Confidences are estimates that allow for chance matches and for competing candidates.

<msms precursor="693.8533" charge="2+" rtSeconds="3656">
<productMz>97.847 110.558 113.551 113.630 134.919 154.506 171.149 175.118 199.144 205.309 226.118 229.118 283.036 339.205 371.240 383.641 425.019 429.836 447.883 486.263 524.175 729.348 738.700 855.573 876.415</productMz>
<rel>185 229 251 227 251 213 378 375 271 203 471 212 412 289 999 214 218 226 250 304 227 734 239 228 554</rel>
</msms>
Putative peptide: VVSPQFGADDPVR - 99%
Mods: none | Calculated monoisotopic mass: 1385.6939 Da | Mass error: -1.4 ppm | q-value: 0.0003 | Source protein: Secernin-2 (SCRN2, A0A671TMF3) | Taxon: Sparus aurata
Marked peaks:
ion	m/z
a2	171.149
y1	175.118
b2	199.144
PQ internal	226.118
y3	371.240
y4	486.263
y7	729.348
y8	876.415

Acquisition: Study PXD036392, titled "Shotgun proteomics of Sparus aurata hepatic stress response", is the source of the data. Origin (species): Sparus aurata. Peptides were generated by digestion with trypsin. Run on Q Exactive.